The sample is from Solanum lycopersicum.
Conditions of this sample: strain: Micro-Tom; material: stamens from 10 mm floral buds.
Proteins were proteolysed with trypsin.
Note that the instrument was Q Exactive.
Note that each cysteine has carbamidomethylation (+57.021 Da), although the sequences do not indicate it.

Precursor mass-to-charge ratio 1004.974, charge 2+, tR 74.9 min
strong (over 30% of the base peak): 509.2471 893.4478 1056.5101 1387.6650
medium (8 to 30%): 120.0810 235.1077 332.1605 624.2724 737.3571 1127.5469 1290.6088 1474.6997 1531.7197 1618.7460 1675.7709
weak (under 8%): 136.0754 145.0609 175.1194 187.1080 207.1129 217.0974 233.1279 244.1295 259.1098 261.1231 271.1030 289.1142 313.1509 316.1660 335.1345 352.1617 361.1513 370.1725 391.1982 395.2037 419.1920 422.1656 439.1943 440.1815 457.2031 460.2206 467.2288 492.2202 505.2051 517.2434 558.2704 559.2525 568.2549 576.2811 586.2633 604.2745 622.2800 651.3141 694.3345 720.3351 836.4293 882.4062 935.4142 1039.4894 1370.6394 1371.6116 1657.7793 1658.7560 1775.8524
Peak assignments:
- imm F, 120.0810
- imm Y, 136.0754
- int(GS), 145.0609
- y1, 175.1194
- int(SV), 187.1080
- a2, 207.1129
- b2-H2O, 217.0974
- int(PY-CO), 233.1279
- b2, 235.1077
- int(SVG), 244.1295
- int(PY), 261.1231
- int(GSGS), 289.1142
- b3-H2O, 316.1660
- int(PYA), 332.1605
- int(NGY), 335.1345
- b4, 391.1982
- y3, 395.2037
- int(SPYA), 419.1920
- b5-H2O, 460.2206
- y4-NH3, 492.2202
- y4, 509.2471
- b6-H2O, 517.2434
- b7-H2O, 604.2745
- b7, 622.2800
- y5, 624.2724
- int(PYAYGV), 651.3141
- y12^2, 694.3345
- y6-NH3, 720.3351
- y6, 737.3571
- y7, 836.4293
- b9, 882.4062
- y8, 893.4478
- y9-NH3, 1039.4894
- y9, 1056.5101
- y10, 1127.5469
- y11, 1290.6088
- y12-NH3, 1370.6394
- y12, 1387.6650
- y13, 1474.6997
- y14, 1531.7197
- y15, 1618.7460
- y16-NH3, 1658.7560
- y16, 1675.7709
Assignment: FSVGSGSPYAYGVLDNGYR
Certainty: high, 99%
Formula: C91H129N23O29 | Bond coverage: 16 of 18 | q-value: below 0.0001 | Organism: Solanum lycopersicum | Precursor neutral mass: 2007.933 Da